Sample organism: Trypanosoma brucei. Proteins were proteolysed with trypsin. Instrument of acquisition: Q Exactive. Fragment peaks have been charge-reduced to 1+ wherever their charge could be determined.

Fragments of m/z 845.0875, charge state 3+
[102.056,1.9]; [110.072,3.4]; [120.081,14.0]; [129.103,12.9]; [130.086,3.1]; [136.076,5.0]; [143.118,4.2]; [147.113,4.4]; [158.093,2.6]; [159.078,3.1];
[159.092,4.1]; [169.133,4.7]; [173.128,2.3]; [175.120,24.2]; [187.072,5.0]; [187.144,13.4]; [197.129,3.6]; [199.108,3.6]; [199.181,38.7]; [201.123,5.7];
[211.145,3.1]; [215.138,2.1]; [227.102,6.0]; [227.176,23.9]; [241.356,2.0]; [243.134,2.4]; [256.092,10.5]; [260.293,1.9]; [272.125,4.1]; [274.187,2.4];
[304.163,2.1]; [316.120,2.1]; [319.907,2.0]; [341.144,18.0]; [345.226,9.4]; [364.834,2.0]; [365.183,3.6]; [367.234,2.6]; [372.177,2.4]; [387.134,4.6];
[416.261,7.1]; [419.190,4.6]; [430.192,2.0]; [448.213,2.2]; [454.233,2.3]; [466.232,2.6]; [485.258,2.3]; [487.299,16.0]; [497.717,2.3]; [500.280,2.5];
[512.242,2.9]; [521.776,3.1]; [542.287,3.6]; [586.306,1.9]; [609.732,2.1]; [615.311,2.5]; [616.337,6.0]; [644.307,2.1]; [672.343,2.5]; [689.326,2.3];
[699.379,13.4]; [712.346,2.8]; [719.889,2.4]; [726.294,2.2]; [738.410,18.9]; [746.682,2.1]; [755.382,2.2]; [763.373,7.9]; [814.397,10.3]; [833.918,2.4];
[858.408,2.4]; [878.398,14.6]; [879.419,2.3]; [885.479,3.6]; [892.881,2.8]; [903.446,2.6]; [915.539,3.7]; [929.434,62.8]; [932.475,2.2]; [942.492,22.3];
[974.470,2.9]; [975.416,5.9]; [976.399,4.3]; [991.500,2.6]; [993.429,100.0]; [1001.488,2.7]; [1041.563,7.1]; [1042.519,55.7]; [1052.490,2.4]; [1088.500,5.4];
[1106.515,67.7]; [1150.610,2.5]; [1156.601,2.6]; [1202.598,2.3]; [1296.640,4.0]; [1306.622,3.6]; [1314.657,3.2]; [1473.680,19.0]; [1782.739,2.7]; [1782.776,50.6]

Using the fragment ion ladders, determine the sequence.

The 3+ precursor at m/z 845.0875 corresponds to a neutral mass of 2532.241 Da.

y series | from C-terminus | start H2O + H+ (19.018):
y1 175.120: +156.102 = R
y2 274.187: +99.067 = V
y3 345.226: +71.039 = A
y4 416.261: +71.035 = A
y5 487.299: +71.038 = A
y6 616.337: +129.038 = E
y7 763.373: +147.036 = M(+15.99)
y8 878.398: +115.025 = D
y9 993.429: +115.031 = maybe D
y10 1106.515: +113.086 = L/I
y12 1306.622: +200.107 = a gap that fits L/I + S, or T + V (order open)
Beyond the last y ion, up to the whole peptide (MH+): 1226.63 = a gap of unknown composition

Start at 1.007 (a proton) and follow the b series from the N-terminus:
b2 227.176: +226.169 = maybe L/I + L/I
b4 485.258: +258.082 = maybe E + E
b5 542.287: +57.029 = G
b7 738.410: +196.123 = a gap that fits P + V (order open)
b8 885.479: +147.069 = F
b9 942.492: +57.013 = G
b10 1041.563: +99.071 = V
b11 1156.601: +115.038 = D
b13 1314.657: +158.056 = a gap that fits A + S, or G + T (order open)

Joining the ladders at b 1156.601 and y 1306.622: 71.03 = A
Joining the ladders at b 1314.657 and y 1306.622: 87.02 = S
Joining the ladders at b 1314.657 and y 1106.515: 113.08 = L/I

These steps get as far as {226.169}{258.082}G{196.123}FGVDASLL{115.031}DM(ox)EAAAVR, leaving the gaps open. L = Leu or Ile.

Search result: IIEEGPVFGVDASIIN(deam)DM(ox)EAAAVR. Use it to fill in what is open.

226.169 = II (calculated 226.168)
258.082 = EE (calculated 258.085)
196.123 = PV (calculated 196.121)
115.031 = N(deam) (calculated 115.027)
Peptide mass: 2532.242 Da (calculated).

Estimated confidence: 0.99
Marked peaks:
993.429  y9
1106.515  y10
929.434  y9-CH4SO
1042.519  y10-CH4SO
199.181  a2
175.120  y1
227.176  b2
942.492  b9
738.410  b7
487.299  y5
878.398  y8
120.081  immonium F
699.379  y7-CH4SO
345.226  y3
763.373  y7
1041.563  b10
416.261  y4
616.337  y6
975.416  y9-H2O
201.123  internal-SI
1088.500  y10-H2O
187.072  internal-EG
169.133  internal-PV-CO
419.190  internal-FGVD
976.399  y9-NH3
272.125  internal-GVD
1296.640  b13-H2O
1306.622  y12
542.287  b5
885.479  b8
197.129  internal-PV
1314.657  b13
159.078  internal-AS
1156.601  b11
158.093  y1-NH3
615.311  internal-PVFGVD
243.134  internal-IE
372.177  internal-IEE
274.187  y2
173.128  internal-SI-CO
485.258  b4
689.326  y13 2+
304.163  internal-VFG
215.138  internal-IE-CO
102.056  immonium E